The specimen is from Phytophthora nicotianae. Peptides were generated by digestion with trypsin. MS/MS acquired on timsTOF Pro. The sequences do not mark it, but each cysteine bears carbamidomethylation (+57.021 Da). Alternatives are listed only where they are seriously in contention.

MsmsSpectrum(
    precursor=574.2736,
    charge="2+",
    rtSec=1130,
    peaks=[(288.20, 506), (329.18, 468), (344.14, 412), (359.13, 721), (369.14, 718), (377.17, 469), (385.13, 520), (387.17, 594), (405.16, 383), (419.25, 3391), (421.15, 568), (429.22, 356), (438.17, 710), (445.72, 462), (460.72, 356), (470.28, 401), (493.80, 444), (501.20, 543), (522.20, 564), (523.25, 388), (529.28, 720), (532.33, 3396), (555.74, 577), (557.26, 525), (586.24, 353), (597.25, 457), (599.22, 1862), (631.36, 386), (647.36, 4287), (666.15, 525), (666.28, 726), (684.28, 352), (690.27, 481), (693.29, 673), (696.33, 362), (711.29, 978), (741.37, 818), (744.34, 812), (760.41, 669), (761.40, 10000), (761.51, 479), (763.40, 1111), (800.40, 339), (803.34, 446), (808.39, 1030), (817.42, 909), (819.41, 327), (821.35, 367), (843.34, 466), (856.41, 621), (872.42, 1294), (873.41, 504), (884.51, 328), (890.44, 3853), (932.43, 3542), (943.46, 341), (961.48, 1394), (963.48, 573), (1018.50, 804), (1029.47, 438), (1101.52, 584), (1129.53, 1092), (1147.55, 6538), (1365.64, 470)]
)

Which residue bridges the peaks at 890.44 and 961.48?
Between the peaks lies a gap of 71.04, matching alanine (A), for which the residue mass is 71.04.

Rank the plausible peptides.
EGAENDIMLR
ID confidence: 0.99

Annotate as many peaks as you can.
y2 at 288.20, y3 at 419.25, y4 at 532.33, y5 at 647.36, y6 at 761.40, y7 at 890.44, y7++ at 445.72, y8 at 961.48, y9 at 1018.50, b5 at 501.20, y7-H2O at 872.42, y7-NH3 at 873.41, y8-H2O at 943.46, b4-H2O at 369.14, b7-H2O at 711.29